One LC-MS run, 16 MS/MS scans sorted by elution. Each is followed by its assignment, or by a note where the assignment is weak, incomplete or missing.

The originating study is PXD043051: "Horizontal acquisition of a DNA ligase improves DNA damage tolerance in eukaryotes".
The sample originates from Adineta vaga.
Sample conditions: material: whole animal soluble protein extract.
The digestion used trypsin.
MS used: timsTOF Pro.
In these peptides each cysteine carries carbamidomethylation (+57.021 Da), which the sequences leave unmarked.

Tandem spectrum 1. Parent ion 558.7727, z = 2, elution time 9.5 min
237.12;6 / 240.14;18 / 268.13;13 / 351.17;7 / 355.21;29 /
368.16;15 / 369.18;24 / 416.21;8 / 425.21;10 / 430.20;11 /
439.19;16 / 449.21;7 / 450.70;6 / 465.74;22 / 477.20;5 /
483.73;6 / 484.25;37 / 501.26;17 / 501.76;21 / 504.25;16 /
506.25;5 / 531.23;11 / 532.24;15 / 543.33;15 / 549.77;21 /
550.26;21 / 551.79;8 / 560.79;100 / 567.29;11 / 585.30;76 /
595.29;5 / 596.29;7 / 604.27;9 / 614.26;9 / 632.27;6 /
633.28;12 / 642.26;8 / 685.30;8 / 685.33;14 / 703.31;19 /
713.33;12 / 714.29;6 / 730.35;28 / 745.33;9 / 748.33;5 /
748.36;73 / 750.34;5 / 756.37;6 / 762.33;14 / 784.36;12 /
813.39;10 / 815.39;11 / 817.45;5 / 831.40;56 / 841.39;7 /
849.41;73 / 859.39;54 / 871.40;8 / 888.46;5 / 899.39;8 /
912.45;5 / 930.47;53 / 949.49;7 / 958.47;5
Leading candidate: DAVT[-18.0106]YTEHAK
Estimated probability: 85%
PTMs: dehydration on T4; Monoisotopic mass: 1115.5247 Da; Neutral mass: 1115.531 Da
Assigned peaks: 268.13 (b(3)-18) | 351.17 (b(4)-18) | 355.21 (y(3)) | 368.16 (internal TEH) | 369.18 (b(4)) | 416.21 (y(7)^2+) | 439.19 (internal TEHA) | 465.74 (y(8)^2+) | 484.25 (y(4)) | 501.26 (y(9)^2+) | 501.76 (y(9)^2+ iso1) | 504.25 (a(5)) | 532.24 (b(5)) | 549.77 (parent-18^2+) | 550.26 (parent-17^2+) | 567.29 (y(5)-18) | 585.30 (y(5)) | 633.28 (b(6)) | 730.35 (y(6)-18) | 748.36 (y(6)) | 762.33 (b(7)) | 813.39 (y(7)-18) | 831.40 (y(7)) | 871.40 (a(8)) | 899.39 (b(8)) | 912.45 (y(8)-18) | 930.47 (y(8))

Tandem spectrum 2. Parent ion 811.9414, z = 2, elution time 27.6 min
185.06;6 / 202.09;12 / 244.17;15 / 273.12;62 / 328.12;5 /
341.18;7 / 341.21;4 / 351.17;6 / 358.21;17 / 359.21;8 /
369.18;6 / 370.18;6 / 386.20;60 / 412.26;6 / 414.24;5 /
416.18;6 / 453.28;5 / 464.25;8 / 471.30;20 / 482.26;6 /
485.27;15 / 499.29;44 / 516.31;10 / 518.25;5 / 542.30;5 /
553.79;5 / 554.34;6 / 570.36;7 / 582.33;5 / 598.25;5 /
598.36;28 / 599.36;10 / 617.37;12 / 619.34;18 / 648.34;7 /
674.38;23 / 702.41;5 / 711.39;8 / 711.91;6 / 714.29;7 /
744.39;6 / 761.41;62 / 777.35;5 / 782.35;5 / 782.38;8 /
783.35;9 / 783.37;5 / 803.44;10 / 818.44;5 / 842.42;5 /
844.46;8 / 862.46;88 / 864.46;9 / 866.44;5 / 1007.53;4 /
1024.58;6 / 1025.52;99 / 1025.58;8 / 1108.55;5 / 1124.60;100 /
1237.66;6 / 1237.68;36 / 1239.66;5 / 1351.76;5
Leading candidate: SNALIVYTSGTSGKPK
Estimated probability: 75%
Neutral mass: 1621.868 Da
Assigned peaks: 244.17 (y(2)) | 273.12 (b(3)) | 358.21 (a(4)) | 369.18 (b(4)-17) | 386.20 (b(4)) | 412.26 (y(4)-17) | 482.26 (b(5)-17) | 499.29 (b(5)) | 516.31 (y(5)) | 553.79 (y(11)-18^2+) | 598.36 (b(6)) | 599.36 (y(6)-18) | 617.37 (y(6)) | 619.34 (y(12)^2+) | 674.38 (y(7)) | 702.41 (y(14)-18^2+) | 711.39 (y(14)^2+) | 744.39 (b(7)-17) | 761.41 (b(7)) | 803.44 (parent-17^2+) | 844.46 (b(8)-18) | 862.46 (b(8)) | 1007.53 (y(10)-18) | 1025.52 (y(10)) | 1124.60 (y(11)) | 1237.68 (y(12))

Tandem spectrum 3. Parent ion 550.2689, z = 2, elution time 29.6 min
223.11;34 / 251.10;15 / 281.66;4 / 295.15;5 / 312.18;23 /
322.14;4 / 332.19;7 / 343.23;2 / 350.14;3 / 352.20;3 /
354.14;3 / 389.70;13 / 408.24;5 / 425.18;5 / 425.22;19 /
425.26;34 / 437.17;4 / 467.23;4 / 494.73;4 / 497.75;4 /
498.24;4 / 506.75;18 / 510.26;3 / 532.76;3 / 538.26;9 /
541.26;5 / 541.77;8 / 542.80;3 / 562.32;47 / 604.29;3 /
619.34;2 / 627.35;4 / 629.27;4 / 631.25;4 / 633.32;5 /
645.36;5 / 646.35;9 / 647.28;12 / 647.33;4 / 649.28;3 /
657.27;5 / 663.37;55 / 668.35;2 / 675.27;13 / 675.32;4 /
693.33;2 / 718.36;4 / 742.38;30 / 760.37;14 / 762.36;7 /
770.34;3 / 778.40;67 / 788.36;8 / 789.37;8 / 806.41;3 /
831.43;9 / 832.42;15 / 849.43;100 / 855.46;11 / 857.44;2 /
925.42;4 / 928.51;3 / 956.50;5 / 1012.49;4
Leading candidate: SYADTHLHR
Estimated probability: 99%
PTMs: none; Monoisotopic mass: 1098.5207 Da; Neutral mass: 1098.523 Da; Termini: one end was not made by the enzyme
Assigned peaks: 223.11 (a(2)) | 251.10 (b(2)) | 281.66 (y(4)^2+) | 295.15 (y(2)-17) | 312.18 (y(2)) | 322.14 (b(3)) | 332.19 (y(5)^2+) | 350.14 (internal YAD) | 352.20 (internal THL) | 354.14 (internal DTH) | 389.70 (y(6)^2+) | 408.24 (y(3)-17) | 425.18 (internal ADTH) | 425.22 (y(7)^2+) | 425.26 (y(3)) | 437.17 (b(4)) | 467.23 (internal DTHL) | 497.75 (y(8)-18^2+) | 498.24 (y(8)-17^2+) | 506.75 (y(8)^2+) | 541.26 (parent-18^2+) | 562.32 (y(4)) | 645.36 (y(5)-18) | 646.35 (y(5)-17) | 647.28 (a(6)) | 657.27 (b(6)-18) | 663.37 (y(5)) | 675.27 (b(6)) | 770.34 (b(7)-18) | 778.40 (y(6)) | 788.36 (b(7)) | 789.37 (b(7) iso1) | 831.43 (y(7)-18) | 832.42 (y(7)-17) | 849.43 (y(7)) | 925.42 (b(8)) | 1012.49 (y(8))

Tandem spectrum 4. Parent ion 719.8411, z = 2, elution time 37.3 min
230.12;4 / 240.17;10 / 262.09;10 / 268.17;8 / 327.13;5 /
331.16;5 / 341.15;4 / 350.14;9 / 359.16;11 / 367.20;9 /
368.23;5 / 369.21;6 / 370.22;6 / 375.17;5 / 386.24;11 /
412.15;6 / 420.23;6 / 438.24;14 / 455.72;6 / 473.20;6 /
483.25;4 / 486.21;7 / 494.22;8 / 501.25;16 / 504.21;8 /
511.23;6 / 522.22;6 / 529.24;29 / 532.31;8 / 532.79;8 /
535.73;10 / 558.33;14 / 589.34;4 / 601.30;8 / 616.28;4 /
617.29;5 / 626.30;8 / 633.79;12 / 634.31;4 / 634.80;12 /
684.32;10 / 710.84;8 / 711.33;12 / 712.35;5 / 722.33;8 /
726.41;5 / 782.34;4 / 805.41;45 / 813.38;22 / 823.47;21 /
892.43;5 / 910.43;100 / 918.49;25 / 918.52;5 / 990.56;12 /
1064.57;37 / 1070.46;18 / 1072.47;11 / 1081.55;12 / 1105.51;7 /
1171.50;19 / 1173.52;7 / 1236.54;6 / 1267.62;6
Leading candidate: AT[-18.0106]ITCPPDYAYGK
Estimated probability: 80%
Other candidates: ATIT[-18.0106]CPPDYAYGK (prob. 5%)
Neutral mass: 1437.668 Da
Assigned peaks, assuming the first: 240.17 (a(3)) | 262.09 (internal TC) | 268.17 (b(3)) | 350.14 (internal DYA) | 367.20 (y(3)) | 369.21 (b(4)) | 375.17 (internal ITC) | 438.24 (y(4)) | 455.72 (y(8)^2+) | 473.20 (internal PPDY) | 501.25 (a(5)) | 511.23 (b(5)-18) | 529.24 (b(5)) | 535.73 (y(9)^2+) | 601.30 (y(5)) | 626.30 (b(6)) | 633.79 (y(11)-18^2+) | 684.32 (y(12)^2+) | 711.33 (parent-17^2+) | 813.38 (y(7)) | 892.43 (y(8)-18) | 910.43 (y(8)) | 1070.46 (y(9)) | 1072.47 (b(10)) | 1171.50 (y(10))

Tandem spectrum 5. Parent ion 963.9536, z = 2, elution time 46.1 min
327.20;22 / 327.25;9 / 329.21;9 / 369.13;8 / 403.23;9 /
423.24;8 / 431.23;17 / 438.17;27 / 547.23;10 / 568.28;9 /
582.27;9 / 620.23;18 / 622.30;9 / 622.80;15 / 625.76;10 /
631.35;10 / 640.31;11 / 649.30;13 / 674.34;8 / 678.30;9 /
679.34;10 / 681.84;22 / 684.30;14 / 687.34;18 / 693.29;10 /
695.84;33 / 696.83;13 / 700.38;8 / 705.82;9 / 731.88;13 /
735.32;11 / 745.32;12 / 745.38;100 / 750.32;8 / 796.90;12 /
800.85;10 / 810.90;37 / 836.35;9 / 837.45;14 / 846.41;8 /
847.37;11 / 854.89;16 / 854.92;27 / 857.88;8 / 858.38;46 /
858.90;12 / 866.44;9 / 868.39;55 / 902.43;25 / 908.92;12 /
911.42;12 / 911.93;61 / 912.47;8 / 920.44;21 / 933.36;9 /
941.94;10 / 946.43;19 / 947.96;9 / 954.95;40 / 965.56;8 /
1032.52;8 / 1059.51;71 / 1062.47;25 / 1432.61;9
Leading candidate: LVNLGCAHGHPSFVMSNS
Estimated probability: 99%
PTMs: only the fixed ones; Monoisotopic mass: 1925.8876 Da; Neutral mass: 1925.893 Da; Termini: one end was not made by the enzyme
Assigned peaks: 327.20 (b(3)) | 369.13 (internal CAH) | 431.23 (internal PSFV) | 438.17 (y(4)) | 622.30 (b(12)^2+) | 640.31 (b(6)-17) | 649.30 (internal PSFVMS) | 684.30 (y(6)) | 687.34 (b(13)-17^2+) | 695.84 (b(13)^2+) | 745.38 (b(14)^2+) | 800.85 (y(15)^2+) | 810.90 (b(15)^2+) | 857.88 (y(16)^2+) | 868.39 (y(8)) | 902.43 (b(17)-18^2+) | 911.42 (b(17)^2+) | 954.95 (parent-18^2+) | 1059.51 (b(10)) | 1062.47 (y(10))

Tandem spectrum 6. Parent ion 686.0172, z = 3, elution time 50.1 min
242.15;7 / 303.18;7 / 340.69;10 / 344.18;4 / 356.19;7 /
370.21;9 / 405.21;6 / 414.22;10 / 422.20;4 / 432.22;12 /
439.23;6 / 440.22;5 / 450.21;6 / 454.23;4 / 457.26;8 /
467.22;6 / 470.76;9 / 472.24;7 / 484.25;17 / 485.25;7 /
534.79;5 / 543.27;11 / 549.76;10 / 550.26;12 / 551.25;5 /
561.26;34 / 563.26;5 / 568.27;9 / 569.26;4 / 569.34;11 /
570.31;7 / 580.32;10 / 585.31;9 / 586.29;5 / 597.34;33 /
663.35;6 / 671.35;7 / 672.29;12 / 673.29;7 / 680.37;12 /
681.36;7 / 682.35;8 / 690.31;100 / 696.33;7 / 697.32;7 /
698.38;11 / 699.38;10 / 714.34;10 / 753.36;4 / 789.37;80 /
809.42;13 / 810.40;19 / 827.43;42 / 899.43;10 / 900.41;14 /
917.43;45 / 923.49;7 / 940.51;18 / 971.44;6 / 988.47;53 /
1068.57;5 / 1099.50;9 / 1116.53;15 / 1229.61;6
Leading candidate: no peptide assigned
Neutral mass: 2055.030 Da

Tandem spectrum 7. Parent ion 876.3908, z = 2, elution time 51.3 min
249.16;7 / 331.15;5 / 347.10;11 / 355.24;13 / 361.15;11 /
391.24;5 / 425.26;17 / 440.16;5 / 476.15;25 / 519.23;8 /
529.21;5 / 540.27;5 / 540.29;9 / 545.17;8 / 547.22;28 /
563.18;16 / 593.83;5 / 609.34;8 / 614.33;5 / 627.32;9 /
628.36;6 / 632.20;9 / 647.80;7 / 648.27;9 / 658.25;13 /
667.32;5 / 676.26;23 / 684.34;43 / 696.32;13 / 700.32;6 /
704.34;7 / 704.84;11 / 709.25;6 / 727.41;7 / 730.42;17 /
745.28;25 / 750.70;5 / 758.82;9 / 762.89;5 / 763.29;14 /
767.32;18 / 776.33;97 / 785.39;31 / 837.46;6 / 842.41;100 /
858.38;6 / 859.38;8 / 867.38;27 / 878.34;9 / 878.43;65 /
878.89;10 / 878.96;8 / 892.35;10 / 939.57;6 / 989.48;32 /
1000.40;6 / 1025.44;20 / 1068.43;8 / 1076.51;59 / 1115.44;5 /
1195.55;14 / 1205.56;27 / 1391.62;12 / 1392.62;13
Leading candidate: SICGEESFGTGSDHIR
Estimated probability: 99%
PTMs: only the fixed ones; Monoisotopic mass: 1750.7581 Da; Neutral mass: 1750.767 Da; Termini: one end was not made by the enzyme
Assigned peaks: 347.10 (internal CGE) | 361.15 (b(3)) | 425.26 (y(3)) | 476.15 (internal CGEE) | 519.23 (a(5)) | 529.21 (b(5)-18) | 540.29 (y(4)) | 547.22 (b(5)) | 627.32 (y(5)) | 648.27 (a(6)) | 658.25 (b(6)-18) | 667.32 (y(6)-17) | 676.26 (b(6)) | 684.34 (y(6)) | 696.32 (y(13)^2+) | 745.28 (b(7)-18) | 763.29 (b(7)) | 767.32 (y(14)-18^2+) | 776.33 (y(14)^2+) | 785.39 (y(7)) | 842.41 (y(8)) | 867.38 (parent-18^2+) | 892.35 (b(8)-18) | 989.48 (y(9)) | 1068.43 (b(10)) | 1076.51 (y(10)) | 1205.56 (y(11)) | 1391.62 (y(13)) | 1392.62 (y(13) iso1)

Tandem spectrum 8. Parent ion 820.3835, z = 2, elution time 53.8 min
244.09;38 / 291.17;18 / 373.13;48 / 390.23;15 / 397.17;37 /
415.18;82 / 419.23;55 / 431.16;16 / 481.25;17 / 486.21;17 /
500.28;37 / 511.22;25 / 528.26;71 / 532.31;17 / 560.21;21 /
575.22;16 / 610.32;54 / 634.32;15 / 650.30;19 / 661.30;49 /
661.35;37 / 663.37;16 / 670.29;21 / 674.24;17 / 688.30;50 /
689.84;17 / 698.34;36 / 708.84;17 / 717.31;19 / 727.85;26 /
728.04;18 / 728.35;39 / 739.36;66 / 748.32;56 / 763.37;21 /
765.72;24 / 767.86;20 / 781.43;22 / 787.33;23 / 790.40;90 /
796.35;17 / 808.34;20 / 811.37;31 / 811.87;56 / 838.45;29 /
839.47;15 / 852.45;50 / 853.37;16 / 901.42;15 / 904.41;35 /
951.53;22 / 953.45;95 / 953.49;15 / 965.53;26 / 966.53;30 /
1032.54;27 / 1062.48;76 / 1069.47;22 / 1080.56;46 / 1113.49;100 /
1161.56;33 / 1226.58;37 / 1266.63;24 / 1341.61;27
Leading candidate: NEEWDLIEGYDKK isolated at M+1
Estimated probability: 99%
PTMs: none; Monoisotopic mass: 1637.7573 Da; Neutral mass: 1638.752 Da (M+1 peak)
Assigned peaks: 244.09 (b(2)) | 373.13 (b(3)) | 390.23 (y(3)) | 431.16 (internal EWD) | 610.32 (y(5)) | 674.24 (b(5)) | 689.84 (y(11)-17^2+) | 698.34 (y(11)^2+) | 739.36 (y(6)) | 787.33 (b(6)) | 811.37 (parent-17^2+) | 811.87 (parent-17^2+ iso1) | 852.45 (y(7)) | 965.53 (y(8)) | 966.53 (y(8) iso1) | 1080.56 (y(9)) | 1266.63 (y(10))

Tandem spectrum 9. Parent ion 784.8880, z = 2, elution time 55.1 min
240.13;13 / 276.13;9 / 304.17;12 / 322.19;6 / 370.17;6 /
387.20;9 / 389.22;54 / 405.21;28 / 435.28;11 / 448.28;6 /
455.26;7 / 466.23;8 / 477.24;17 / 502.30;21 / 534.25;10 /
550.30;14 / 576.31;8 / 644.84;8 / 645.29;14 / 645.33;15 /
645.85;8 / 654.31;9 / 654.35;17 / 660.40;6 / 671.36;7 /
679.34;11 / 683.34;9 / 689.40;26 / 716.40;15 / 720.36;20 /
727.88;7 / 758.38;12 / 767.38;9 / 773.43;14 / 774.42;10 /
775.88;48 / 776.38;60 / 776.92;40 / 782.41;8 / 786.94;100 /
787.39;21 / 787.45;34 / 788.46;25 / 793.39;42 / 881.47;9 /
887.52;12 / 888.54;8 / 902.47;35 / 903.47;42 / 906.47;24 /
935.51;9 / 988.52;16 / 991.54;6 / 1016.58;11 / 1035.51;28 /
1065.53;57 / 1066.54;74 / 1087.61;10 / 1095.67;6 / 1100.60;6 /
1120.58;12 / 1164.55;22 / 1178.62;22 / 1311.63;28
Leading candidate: EKFEEINQ[+0.9840]DLFR
Estimated probability: 98%
PTMs: deamidation on Q8; Monoisotopic mass: 1567.7518 Da; Neutral mass: 1567.761 Da
Assigned peaks: 240.13 (b(2)-18) | 322.19 (y(2)) | 387.20 (b(3)-18) | 405.21 (b(3)) | 435.28 (y(3)) | 534.25 (b(4)) | 550.30 (y(4)) | 645.29 (b(5)-18) | 679.34 (y(5)) | 720.36 (y(11)^2+) | 758.38 (b(6)-18) | 775.88 (parent-18^2+) | 776.38 (b(6)) | 793.39 (y(6)) | 906.47 (y(7)) | 1035.51 (y(8)) | 1164.55 (y(9)) | 1311.63 (y(10))

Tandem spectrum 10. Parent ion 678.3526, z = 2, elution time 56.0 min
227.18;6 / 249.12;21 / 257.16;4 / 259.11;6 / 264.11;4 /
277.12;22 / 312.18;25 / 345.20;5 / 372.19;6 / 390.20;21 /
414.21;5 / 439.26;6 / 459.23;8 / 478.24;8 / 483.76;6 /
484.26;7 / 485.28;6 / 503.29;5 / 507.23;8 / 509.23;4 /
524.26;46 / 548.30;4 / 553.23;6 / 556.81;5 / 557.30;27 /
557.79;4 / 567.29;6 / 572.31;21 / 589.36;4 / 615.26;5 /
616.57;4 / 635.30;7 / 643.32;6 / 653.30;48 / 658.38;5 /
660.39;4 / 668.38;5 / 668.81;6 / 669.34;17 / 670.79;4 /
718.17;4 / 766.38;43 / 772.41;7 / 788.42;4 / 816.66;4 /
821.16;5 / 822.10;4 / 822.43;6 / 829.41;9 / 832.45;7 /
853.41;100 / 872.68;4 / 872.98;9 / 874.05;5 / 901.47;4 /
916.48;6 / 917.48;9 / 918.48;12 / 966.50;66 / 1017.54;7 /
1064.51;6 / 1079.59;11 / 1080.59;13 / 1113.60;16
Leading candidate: unidentified
Neutral mass: 1354.691 Da

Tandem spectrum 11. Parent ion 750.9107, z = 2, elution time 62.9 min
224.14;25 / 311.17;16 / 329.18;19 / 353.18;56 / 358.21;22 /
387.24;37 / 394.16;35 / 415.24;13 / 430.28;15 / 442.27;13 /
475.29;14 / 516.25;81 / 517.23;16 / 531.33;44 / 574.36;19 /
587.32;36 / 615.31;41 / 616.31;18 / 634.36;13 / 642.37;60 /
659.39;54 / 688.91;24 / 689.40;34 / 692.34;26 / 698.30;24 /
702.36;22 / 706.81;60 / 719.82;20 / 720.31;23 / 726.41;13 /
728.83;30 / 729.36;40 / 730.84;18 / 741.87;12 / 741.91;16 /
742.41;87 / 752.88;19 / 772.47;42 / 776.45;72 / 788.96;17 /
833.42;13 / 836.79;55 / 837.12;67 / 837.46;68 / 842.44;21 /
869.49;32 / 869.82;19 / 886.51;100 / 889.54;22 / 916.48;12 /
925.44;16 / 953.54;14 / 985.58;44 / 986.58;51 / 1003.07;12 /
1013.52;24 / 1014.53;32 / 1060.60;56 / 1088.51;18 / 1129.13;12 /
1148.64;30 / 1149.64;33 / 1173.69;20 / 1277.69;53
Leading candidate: QLE[-18.0106]YVNLQTALAR
Estimated probability: 60%
Neutral mass: 1499.807 Da
Assigned peaks: 224.14 (b(2)-18) | 353.18 (b(3)) | 430.28 (y(4)) | 516.25 (b(4)) | 531.33 (y(5)) | 587.32 (a(5)) | 615.31 (b(5)) | 659.39 (y(6)) | 729.36 (b(6)) | 741.91 (parent-18^2+) | 742.41 (parent-17^2+) | 772.47 (y(7)) | 842.44 (b(7)) | 869.49 (y(8)-17) | 886.51 (y(8)) | 985.58 (y(9)) | 986.58 (y(9) iso1) | 1148.64 (y(10)) | 1149.64 (y(10) iso1)

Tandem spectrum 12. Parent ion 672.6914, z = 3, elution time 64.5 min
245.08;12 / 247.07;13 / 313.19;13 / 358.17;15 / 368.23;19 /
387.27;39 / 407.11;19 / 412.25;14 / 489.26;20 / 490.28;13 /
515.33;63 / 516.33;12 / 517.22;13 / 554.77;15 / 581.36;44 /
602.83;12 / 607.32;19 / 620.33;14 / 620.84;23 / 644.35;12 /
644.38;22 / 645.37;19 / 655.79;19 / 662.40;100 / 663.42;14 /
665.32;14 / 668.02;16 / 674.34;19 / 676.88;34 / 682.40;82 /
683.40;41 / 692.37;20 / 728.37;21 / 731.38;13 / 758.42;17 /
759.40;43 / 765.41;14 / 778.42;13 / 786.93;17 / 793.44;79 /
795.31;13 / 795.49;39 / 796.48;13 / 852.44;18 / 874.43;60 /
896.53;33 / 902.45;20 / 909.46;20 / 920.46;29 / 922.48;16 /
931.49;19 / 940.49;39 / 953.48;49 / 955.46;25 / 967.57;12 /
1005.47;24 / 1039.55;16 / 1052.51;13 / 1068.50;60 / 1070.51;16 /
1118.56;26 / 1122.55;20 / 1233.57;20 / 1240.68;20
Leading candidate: VVNMGYLSIVGSHAVN[+0.9840]GVAK
Estimated probability: 85%
PTMs: deamidation on N16; Monoisotopic mass: 2015.0510 Da; Neutral mass: 2015.052 Da
Assigned peaks: 313.19 (b(3)) | 489.26 (y(5)) | 620.33 (y(13)^2+) | 676.88 (y(14)^2+) | 758.42 (y(15)^2+) | 759.40 (b(7)-18) | 778.42 (y(16)-17^2+) | 786.93 (y(16)^2+) | 852.44 (y(17)^2+) | 909.46 (y(18)^2+) | 922.48 (y(10)-18) | 940.49 (y(10)) | 1039.55 (y(11))

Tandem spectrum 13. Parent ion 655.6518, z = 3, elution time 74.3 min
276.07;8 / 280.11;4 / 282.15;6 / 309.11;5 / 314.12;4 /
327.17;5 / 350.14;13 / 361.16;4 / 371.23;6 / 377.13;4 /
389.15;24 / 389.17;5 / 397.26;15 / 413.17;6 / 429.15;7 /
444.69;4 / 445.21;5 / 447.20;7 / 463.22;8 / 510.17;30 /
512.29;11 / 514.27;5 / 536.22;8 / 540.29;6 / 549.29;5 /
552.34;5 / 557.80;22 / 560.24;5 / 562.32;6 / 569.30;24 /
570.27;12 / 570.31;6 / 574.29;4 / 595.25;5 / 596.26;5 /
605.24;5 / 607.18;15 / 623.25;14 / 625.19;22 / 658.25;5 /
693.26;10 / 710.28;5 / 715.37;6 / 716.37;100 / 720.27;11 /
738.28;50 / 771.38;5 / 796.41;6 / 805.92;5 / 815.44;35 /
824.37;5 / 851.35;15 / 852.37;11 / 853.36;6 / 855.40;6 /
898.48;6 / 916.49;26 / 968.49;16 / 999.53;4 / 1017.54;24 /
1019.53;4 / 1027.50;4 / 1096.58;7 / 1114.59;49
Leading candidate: no peptide assigned
Neutral mass: 1963.934 Da

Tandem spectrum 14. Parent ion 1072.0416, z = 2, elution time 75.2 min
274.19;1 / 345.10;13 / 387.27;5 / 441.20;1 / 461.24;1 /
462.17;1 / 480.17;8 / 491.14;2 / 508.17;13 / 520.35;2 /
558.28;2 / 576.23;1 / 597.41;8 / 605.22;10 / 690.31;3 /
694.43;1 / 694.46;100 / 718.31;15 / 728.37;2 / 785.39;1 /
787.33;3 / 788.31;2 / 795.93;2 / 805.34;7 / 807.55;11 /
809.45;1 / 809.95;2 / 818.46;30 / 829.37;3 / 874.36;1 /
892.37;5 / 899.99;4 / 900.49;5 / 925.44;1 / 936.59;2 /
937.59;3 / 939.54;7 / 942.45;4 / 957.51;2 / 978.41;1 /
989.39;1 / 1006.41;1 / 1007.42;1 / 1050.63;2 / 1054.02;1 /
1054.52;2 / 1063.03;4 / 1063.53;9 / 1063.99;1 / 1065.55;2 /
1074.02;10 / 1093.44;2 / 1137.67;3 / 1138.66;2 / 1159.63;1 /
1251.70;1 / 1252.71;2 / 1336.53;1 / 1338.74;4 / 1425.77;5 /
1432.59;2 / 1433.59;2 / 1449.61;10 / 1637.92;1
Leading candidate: NDDYPLP[+15.9949]SSTTELPPLLVR
Estimated probability: 30%
Neutral mass: 2142.069 Da
Assigned peaks: 274.19 (y(2)) | 345.10 (b(3)) | 387.27 (y(3)) | 480.17 (a(4)) | 491.14 (b(4)-17) | 508.17 (b(4)) | 520.35 (internal PPLLV) | 597.41 (y(5)) | 605.22 (b(5)) | 690.31 (a(6)) | 694.46 (y(6)) | 718.31 (b(6)) | 807.55 (y(7)) | 936.59 (y(8)) | 937.59 (y(8) iso1) | 957.51 (y(17)^2+) | 1063.53 (parent-17^2+)

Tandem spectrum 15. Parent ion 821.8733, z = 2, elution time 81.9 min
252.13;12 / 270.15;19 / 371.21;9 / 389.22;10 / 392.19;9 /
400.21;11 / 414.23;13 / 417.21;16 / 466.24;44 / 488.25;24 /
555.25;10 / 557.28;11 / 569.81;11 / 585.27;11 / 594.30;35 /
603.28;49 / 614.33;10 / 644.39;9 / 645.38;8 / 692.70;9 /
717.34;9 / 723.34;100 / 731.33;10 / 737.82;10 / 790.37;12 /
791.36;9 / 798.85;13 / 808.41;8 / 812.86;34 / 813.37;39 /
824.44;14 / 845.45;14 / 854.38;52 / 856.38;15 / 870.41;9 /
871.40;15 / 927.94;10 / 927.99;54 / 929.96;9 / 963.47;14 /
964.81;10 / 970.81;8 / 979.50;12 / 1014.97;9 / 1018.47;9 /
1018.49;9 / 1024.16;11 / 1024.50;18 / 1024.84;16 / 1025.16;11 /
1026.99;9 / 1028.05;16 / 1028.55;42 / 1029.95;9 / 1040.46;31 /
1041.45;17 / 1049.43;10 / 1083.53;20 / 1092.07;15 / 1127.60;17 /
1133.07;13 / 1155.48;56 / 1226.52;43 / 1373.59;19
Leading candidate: PATFADWMEQSFGR
Estimated probability: 99%
PTMs: none; Monoisotopic mass: 1641.7246 Da; Neutral mass: 1641.732 Da
Assigned peaks: 252.13 (b(3)-18) | 270.15 (b(3)) | 389.22 (a(4)) | 417.21 (b(4)) | 466.24 (y(4)) | 488.25 (b(5)) | 585.27 (b(6)-18) | 594.30 (y(5)) | 603.28 (b(6)) | 723.34 (y(6)) | 737.82 (y(12)^2+) | 812.86 (parent-18^2+) | 813.37 (parent-17^2+) | 854.38 (y(7)) | 1040.46 (y(8)) | 1049.43 (b(9)) | 1155.48 (y(9)) | 1226.52 (y(10)) | 1373.59 (y(11))

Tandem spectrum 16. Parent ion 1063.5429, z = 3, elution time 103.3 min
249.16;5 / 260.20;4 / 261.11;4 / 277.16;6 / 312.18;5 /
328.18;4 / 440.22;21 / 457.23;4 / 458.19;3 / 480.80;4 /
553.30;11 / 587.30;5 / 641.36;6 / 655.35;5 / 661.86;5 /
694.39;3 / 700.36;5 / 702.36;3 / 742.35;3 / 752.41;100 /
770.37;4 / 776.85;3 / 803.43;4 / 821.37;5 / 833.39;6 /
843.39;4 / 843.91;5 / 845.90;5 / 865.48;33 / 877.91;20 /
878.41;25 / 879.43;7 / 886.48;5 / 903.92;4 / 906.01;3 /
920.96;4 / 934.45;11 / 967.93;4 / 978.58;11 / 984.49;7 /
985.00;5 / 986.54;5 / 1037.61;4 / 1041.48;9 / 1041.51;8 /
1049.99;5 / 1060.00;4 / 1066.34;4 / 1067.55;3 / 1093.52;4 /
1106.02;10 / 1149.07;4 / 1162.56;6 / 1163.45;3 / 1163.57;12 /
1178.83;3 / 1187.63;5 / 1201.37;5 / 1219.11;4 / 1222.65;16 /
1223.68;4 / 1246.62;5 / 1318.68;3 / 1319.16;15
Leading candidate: IYYIFDELCHISEAIVDEIIPSIE[+14.0157]HR
Estimated probability: 85%
PTMs: methylation on E24; Monoisotopic mass: 3187.5900 Da; Neutral mass: 3187.607 Da
Assigned peaks: 249.16 (a(2)) | 277.16 (b(2)) | 312.18 (y(2)) | 328.18 (y(5)^2+) | 440.22 (b(3)) | 457.23 (internal IVDE) | 553.30 (b(4)) | 655.35 (y(5)) | 700.36 (b(5)) | 752.41 (y(6)) | 833.39 (b(13)-18^2+) | 865.48 (y(7)) | 877.91 (b(14)^2+) | 878.41 (b(14)^2+ iso1) | 934.45 (b(15)^2+) | 978.58 (y(8)) | 986.54 (y(17)^2+) | 1041.51 (b(17)^2+) | 1106.02 (b(18)^2+) | 1162.56 (b(19)^2+) | 1187.63 (y(20)^2+) | 1219.11 (b(20)^2+) | 1222.65 (y(10))